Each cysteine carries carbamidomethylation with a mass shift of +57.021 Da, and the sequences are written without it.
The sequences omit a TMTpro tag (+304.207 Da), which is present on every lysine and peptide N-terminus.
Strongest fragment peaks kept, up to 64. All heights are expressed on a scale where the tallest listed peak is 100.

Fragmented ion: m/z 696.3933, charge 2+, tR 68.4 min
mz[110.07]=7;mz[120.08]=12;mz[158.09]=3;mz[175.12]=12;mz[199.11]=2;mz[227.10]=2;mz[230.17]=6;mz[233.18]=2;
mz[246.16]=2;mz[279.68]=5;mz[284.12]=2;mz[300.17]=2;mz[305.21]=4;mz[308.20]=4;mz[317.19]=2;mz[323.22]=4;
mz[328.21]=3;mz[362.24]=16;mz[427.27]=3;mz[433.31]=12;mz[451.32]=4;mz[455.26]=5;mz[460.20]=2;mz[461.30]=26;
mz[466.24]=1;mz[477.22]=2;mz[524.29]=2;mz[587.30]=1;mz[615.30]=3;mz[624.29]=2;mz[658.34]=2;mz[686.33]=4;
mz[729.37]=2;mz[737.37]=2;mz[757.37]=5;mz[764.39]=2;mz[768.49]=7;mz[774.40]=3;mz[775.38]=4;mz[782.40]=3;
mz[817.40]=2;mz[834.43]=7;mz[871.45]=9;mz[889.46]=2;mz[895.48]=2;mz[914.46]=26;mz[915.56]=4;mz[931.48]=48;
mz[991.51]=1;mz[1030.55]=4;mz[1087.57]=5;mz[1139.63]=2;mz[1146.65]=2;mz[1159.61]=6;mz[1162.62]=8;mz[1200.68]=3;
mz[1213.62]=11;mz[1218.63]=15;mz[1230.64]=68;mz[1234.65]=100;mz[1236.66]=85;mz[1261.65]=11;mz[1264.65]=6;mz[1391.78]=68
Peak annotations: 175.12 (y1); 246.16 (y2); 317.19 (y3); 477.22 (y4); 624.29 (y5); 737.37 (y6); 834.43 (y7); 931.48 (y8); 466.24 (y8++); 1030.55 (y9); 362.24 (b1); 461.30 (b2); 768.49 (b5); 915.56 (b6); 158.09 (y1-NH3); 300.17 (y3-NH3); 460.20 (y4-NH3); 817.40 (y7-NH3); 914.46 (y8-NH3); 433.31 (a2); 1391.78 (precursor); 308.20 (internal PPL); 455.26 (internal PPLF); 615.30 (internal PPLFC); 686.33 (internal PPLFCA); 120.08 (Imm-F); 305.21 (intact tag)
Hits:
1. GVPPLFCAAR (prob. 0.99)
Mods: only the fixed ones | Chemical formula: C57[13C]7H103N15[15N]2O15S | Error: +0.3 ppm | Cleavages seen: 9 of 9 | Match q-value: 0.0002 | Protein: Protein TANC1 (Tanc1, Q6F6B3) | Protein positions: 1102-1111 | Organism: Rattus norvegicus | Observed mass: 1390.772 Da

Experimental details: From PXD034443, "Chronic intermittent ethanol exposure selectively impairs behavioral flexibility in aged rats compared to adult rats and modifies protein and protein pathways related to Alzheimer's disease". Organism of origin: Rattus norvegicus. Recorded for this sample: material: hippocampus; time: young adult (8 weeks old at start); tmt mix: ethanol gavage and water gavage rats; fraction: 16. The sample was digested using trypsin. Measurements were performed with Q Exactive HF as the instrument.